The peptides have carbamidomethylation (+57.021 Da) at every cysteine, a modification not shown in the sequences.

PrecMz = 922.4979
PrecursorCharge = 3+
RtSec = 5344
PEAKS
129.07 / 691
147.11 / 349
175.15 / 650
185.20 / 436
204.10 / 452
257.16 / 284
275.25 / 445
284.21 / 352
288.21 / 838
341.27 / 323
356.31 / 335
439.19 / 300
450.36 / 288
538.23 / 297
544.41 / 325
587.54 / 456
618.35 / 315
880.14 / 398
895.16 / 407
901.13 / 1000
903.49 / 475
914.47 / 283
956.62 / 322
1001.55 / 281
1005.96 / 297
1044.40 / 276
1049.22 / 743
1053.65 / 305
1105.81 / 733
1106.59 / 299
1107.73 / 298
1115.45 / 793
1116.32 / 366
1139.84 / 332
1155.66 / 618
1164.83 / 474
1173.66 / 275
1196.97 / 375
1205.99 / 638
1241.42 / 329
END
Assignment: GGGLATVLSTARPGTVVLPDAVDNTDIR
ID confidence: good, 90%
Other contenders: n/a
PTMs: none
Elemental formula: C118H201N35O41
Calculated monoisotopic mass: 2764.4719 Da
Intensity explained: 42%
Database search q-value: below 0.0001
Protein match: Four-carbon acid sugar kinase family protein (MSMEI_0876, I7G2P2)
Protein's organism: Mycolicibacterium smegmatis
Observed mass: 2764.472 Da
Annotation: 288.21 is y2 | 1115.45 is y10 | 1049.22 is y20++ | 1105.81 is y21++ | 175.15 is y1 | 1205.99 is y23++ | 903.49 is y8 | 1116.32 is y10 M+1 | 356.31 is b5 | 1241.42 is y24++ | 618.35 is y5 | 1005.96 is y19++ | 538.23 is b7-H2O | 257.16 is a4 | 1001.55 is y9-NH3

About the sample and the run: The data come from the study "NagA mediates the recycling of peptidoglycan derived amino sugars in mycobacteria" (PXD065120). The sample analysed here came from Mycolicibacterium smegmatis. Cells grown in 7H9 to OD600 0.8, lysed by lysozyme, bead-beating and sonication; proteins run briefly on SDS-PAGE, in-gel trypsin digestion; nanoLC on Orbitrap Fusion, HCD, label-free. Experimental condition: material: whole cells; medium: Middlebrook 7H9; time: mid-exponential phase (OD600 0.8); genotype: wild type. Proteins were proteolysed with trypsin. The mass spectrometer was Orbitrap Fusion. The fragment scans are low resolution (about ±0.5 m/z).